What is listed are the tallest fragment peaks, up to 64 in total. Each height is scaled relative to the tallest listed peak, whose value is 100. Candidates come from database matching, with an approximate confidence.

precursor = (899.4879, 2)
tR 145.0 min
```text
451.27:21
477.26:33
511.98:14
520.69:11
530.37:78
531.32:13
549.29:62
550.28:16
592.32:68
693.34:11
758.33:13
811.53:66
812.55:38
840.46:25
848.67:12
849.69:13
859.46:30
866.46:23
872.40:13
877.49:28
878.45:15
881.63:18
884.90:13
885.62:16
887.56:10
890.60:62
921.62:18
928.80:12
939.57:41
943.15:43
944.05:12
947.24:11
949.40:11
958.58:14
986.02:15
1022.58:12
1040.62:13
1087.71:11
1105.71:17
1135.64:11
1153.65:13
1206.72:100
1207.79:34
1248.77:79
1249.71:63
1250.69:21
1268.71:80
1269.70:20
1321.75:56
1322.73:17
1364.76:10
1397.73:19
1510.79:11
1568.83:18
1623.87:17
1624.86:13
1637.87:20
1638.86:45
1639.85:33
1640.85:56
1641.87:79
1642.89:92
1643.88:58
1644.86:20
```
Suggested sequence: (tmtpro)-GN(deam)DTFVTLDEILR (prob. 0.98)
Formula: C73[13C]7H129N17[15N]2O27
Calculated monoisotopic mass: 1796.9481 Da
Intensity explained: 42%
Protein's organism: Homo sapiens
Order not shown by the fragments: G1-N2
Fragment matches:
```text
451.27:21 "none"
477.26:33 "b2"
511.98:14 "none"
520.69:11 "none"
530.37:78 "y4"
531.32:13 "y4 iso1"
549.29:62 "none"
550.28:16 "none"
592.32:68 "b3"
693.34:11 "b4"
758.33:13 "y6"
811.53:66 "none"
812.55:38 "none"
840.46:25 "b5"
848.67:12 "none"
849.69:13 "none"
859.46:30 "y7"
866.46:23 "none"
872.40:13 "none"
877.49:28 "none"
878.45:15 "none"
881.63:18 "none"
884.90:13 "none"
885.62:16 "none"
887.56:10 "none"
890.60:62 "precursor-18^2"
921.62:18 "none"
928.80:12 "none"
939.57:41 "b6"
943.15:43 "none"
944.05:12 "none"
947.24:11 "none"
949.40:11 "none"
958.58:14 "y8"
986.02:15 "none"
1022.58:12 "b7-18"
1040.62:13 "b7"
1087.71:11 "none"
1105.71:17 "y9"
1135.64:11 "b8-18"
1153.65:13 "b8"
1206.72:100 "y10"
1207.79:34 "y10 iso1"
1248.77:79 "none"
1249.71:63 "none"
1250.69:21 "none"
1268.71:80 "b9"
1269.70:20 "b9 iso1"
1321.75:56 "y11"
1322.73:17 "y11 iso1"
1364.76:10 "none"
1397.73:19 "b10"
1510.79:11 "b11"
1568.83:18 "none"
1623.87:17 "b12"
1624.86:13 "b12 iso1"
1637.87:20 "none"
1638.86:45 "none"
1639.85:33 "none"
1640.85:56 "none"
1641.87:79 "none"
1642.89:92 "none"
1643.88:58 "none"
1644.86:20 "none"
```

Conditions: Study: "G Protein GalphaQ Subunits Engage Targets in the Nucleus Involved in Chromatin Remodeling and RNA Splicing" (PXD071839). The sample analysed here came from Homo sapiens. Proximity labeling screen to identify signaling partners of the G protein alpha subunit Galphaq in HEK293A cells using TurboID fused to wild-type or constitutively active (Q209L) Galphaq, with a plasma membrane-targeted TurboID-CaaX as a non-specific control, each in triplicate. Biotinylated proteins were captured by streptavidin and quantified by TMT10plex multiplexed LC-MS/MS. The sample: strain: HEK293A; material: cells; extract: streptavidin pulldown of biotinylated proteins; multiplexed conditions: Galphaq(Q209L)-TurboID, Galphaq(wild type)-TurboID, TurboID-CaaX control. Protease used: trypsin. Mass spectrometer Orbitrap Fusion, fragmentation CID. Fragment masses are of low resolution, good to about 0.5 m/z.